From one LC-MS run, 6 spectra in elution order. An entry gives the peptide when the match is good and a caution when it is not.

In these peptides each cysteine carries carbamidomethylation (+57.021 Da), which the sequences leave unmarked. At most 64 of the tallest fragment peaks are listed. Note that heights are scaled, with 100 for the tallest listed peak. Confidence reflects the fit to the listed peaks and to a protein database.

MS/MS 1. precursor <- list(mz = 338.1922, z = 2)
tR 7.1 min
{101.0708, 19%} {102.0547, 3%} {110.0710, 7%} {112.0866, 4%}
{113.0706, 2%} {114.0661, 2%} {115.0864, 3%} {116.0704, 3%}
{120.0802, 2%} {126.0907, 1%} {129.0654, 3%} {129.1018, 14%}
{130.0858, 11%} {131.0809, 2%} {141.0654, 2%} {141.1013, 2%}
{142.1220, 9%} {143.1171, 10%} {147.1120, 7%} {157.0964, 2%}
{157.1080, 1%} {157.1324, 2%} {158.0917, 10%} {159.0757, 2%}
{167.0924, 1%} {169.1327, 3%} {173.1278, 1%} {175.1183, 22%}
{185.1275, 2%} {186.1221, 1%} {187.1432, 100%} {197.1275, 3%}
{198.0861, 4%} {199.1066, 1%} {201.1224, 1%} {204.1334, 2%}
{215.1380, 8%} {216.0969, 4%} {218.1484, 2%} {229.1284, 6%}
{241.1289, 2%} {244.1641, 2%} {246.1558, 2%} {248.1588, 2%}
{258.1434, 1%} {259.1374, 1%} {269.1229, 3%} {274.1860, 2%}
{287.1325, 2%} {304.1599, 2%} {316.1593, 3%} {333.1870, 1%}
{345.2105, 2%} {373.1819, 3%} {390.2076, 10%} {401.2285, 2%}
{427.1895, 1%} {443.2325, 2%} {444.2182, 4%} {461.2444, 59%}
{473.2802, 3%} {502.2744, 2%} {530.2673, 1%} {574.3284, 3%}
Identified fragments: 175.12 y(1) +R | 246.16 y(2) +A | 333.19 y(3) +S | 390.21 y(4) +G | 461.24 y(5) +A | 574.33 y(6) +I | 215.14 b(2) +TI | 157.11 y(1)-H2O | 158.09 y(1)-NH3 | 229.13 y(2)-NH3 | 316.16 y(3)-NH3 | 373.18 y(4)-NH3 | 443.23 y(5)-H2O | 444.22 y(5)-NH3 | 197.13 b(2)-H2O | 187.14 a(2) | 101.07 int. AG-CO | 129.07 int. AG | 131.08 int. SA-CO | 141.07 int. SA-H2O | 157.13 int. IA-CO | 159.08 int. SA | 185.13 int. IA | 198.09 int. AGS-H2O | 216.10 int. AGS | 287.13 int. AGSA | 112.09 R-NH3 immonium
Best hit: TIAGSAR, 0.95
Calculated monoisotopic mass: 674.3711 Da

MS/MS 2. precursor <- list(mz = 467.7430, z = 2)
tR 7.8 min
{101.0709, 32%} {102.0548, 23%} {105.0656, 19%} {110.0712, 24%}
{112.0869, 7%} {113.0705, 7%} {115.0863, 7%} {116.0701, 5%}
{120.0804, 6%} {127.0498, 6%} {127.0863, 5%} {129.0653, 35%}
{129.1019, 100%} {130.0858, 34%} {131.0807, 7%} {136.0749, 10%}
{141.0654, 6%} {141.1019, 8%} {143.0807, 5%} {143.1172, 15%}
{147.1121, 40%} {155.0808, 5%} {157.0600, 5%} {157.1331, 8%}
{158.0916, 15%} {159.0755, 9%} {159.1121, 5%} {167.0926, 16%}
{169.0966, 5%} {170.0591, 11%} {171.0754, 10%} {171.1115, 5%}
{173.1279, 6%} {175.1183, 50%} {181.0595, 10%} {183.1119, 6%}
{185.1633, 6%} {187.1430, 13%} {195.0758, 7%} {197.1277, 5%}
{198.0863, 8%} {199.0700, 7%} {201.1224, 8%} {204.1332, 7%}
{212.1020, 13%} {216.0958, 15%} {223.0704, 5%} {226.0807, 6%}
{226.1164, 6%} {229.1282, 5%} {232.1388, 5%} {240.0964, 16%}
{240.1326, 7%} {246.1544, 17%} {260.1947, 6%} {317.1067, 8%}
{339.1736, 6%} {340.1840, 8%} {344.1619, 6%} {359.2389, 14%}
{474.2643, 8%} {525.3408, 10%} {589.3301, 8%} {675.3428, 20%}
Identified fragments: no ion series assigned
Best hit: unknown

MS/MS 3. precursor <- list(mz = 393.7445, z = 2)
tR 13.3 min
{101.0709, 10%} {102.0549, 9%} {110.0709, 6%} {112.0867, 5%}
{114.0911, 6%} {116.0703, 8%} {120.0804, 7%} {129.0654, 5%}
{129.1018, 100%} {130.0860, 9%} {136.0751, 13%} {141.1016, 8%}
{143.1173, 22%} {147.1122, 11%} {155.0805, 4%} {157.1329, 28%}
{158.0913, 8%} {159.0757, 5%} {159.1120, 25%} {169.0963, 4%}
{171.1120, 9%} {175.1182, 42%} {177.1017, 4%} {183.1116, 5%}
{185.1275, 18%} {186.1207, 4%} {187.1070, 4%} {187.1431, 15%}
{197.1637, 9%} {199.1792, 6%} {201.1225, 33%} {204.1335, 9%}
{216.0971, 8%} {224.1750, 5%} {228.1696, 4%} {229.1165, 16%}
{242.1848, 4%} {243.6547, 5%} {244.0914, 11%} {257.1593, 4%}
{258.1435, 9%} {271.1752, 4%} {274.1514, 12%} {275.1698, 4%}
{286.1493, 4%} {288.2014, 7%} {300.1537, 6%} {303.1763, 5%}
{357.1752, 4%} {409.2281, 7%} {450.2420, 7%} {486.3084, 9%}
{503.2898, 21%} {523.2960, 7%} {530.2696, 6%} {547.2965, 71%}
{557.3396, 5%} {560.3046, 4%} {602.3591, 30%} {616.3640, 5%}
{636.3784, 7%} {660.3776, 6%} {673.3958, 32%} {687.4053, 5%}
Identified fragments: 175.12 y(1) +R | 288.20 y(2) +L | 503.29 y(4) +TN | 602.36 y(5) +V | 673.40 y(6) +A | 185.13 b(2) +IA | 158.09 y(1)-NH3 | 271.18 y(2)-NH3 | 157.13 a(2) | 112.09 R-NH3 immonium
Best hit: IAVTNLR, 0.80; something else, 0.20

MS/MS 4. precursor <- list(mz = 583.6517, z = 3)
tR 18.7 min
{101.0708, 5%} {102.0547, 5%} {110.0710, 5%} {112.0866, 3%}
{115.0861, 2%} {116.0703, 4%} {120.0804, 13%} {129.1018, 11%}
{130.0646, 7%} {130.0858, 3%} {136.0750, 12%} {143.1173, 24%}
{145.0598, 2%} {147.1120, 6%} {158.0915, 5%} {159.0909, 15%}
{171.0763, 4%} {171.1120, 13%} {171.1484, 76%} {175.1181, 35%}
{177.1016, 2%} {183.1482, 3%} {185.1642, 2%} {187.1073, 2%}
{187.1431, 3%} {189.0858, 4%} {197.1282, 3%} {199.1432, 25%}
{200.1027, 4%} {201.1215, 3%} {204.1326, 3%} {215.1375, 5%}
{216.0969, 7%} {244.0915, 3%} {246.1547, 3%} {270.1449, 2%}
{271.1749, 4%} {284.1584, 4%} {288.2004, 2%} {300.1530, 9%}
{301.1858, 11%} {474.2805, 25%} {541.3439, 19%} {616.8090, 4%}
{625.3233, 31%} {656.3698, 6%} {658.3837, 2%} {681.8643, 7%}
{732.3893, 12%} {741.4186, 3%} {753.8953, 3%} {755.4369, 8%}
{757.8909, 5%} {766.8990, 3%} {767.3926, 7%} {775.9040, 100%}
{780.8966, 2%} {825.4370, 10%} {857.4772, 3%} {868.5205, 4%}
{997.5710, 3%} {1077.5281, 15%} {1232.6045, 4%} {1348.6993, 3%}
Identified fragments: no ion series assigned
Best hit: no peptide assigned

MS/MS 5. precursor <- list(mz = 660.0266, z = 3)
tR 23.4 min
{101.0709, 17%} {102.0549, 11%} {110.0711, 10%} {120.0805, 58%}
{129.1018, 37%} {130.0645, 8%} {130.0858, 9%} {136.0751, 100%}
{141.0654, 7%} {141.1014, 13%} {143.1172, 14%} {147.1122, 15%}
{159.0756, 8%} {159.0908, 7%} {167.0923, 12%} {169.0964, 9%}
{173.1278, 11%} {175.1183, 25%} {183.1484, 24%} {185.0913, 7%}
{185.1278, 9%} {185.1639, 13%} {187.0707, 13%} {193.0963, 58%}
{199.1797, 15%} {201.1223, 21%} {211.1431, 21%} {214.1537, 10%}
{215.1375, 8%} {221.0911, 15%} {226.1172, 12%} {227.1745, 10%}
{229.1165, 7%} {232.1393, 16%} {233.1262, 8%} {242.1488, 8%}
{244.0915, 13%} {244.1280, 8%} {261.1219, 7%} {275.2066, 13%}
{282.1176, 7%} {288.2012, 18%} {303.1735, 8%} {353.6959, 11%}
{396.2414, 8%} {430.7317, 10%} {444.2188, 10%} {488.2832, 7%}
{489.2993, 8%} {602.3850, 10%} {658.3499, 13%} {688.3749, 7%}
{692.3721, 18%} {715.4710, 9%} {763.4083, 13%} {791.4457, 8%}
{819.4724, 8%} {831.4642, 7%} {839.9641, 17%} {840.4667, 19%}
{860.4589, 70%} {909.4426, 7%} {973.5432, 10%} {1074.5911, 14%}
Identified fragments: 147.11 y(1) +K | 860.46 y(8) | 430.73 y(8)++ | 973.54 y(9) +I | 353.70 b(6)++ | 129.10 y(1)-H2O | 130.09 y(1)-NH3 | 688.37 b(6)-H2O | 120.08 F immonium
Best hit: TDKFTLDALINMLANIGK, 0.35; something else, 0.65

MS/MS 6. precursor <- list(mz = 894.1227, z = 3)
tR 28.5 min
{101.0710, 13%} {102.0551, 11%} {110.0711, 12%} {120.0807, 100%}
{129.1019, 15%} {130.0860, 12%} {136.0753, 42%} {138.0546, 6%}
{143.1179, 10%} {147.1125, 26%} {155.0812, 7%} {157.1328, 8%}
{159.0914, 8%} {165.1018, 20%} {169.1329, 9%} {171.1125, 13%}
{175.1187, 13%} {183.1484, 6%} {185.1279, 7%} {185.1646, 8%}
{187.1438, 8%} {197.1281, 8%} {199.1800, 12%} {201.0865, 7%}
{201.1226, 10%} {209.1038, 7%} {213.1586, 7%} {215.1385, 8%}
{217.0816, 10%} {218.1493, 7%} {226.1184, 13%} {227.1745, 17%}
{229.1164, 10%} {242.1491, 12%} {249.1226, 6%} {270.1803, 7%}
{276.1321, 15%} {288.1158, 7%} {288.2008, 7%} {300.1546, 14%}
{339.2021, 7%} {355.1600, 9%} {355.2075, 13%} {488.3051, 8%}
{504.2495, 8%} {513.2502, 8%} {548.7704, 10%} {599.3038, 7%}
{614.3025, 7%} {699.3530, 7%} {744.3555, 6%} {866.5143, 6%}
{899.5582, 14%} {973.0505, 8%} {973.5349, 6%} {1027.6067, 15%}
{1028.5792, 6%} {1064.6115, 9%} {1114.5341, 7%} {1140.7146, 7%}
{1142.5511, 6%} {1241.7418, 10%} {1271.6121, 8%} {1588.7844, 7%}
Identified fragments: no ion series assigned
Best hit: no reliable match

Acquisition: Proteolysis: trypsin. MS instrument: Q Exactive HF | fragmentation: HCD.